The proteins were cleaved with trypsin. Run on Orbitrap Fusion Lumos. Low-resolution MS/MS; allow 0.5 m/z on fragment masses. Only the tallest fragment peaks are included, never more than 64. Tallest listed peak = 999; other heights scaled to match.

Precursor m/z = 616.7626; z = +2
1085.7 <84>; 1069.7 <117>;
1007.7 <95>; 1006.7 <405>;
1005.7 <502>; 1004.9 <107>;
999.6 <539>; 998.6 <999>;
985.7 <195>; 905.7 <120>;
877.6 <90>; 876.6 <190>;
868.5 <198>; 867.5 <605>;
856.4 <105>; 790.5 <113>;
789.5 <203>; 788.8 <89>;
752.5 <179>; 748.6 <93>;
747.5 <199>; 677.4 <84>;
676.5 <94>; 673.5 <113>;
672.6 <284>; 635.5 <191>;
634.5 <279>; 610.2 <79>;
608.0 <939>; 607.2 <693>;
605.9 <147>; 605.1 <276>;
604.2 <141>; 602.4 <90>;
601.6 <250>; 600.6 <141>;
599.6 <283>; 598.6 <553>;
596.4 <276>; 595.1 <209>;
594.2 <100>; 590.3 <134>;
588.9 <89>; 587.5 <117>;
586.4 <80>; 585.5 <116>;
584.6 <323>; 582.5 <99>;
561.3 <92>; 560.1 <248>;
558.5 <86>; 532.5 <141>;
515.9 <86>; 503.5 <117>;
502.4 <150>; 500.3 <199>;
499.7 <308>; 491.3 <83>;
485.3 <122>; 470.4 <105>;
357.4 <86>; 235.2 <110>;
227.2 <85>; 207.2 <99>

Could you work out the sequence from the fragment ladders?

The precursor has m/z 616.7626 and charge 2+, which gives a neutral mass of 1231.511 Da.

Here is the y series, read from the C-terminus and starting from water plus a proton (19.018):
y? 752.5: +733.5 = a stretch that the mass alone does not identify
y? 867.5: +115.0 = D
y? 998.6: +131.1 = M
y? 1069.7: +71.1 = A
The whole peptide (MH+) lies 162.8 above the last y ion, matching Y

Reading from the N-terminal end, the b series starts at a proton (1.007):
b? 235.2: +234.2 = a stretch that the mass alone does not identify
b? 596.4: +361.2 = a stretch that the mass alone does not identify
b? 856.4: +260.0 = a gap that could be E + M, or F + L/I, or L/I + M(+15.99), or P + Y
b? 985.7: +129.3 = E
Gap between the last b ion and the whole peptide (MH+, less water): 228.8 = a gap that could be D + N, or K/Q + T

Between the cleavages of b 596.4 and y 752.5, by the precursor mass: 115.4 = D

These singly charged ions give only part of the sequence: YAMDD<gap 260.0>E<gap 228.8>.

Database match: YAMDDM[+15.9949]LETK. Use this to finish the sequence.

M[+15.9949]L accounts for the 260.0 gap (calc. 260.119).
TK accounts for the 228.8 gap (calc. 229.143).
Calculated mass 1231.510 Da; observed 1231.511 Da.

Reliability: high, 99%
Fragment matches: 207.2 -> a2+, 235.2 -> b2+, 499.7 -> y8++, 596.4 -> b5+, 608.0 -> precursor-H2O++, 752.5 -> y6+, 856.4 -> b7+, 867.5 -> y7+, 868.5 -> y7+ M+1, 985.7 -> b8+, 998.6 -> y8+, 999.6 -> y8+ M+1, 1069.7 -> y9+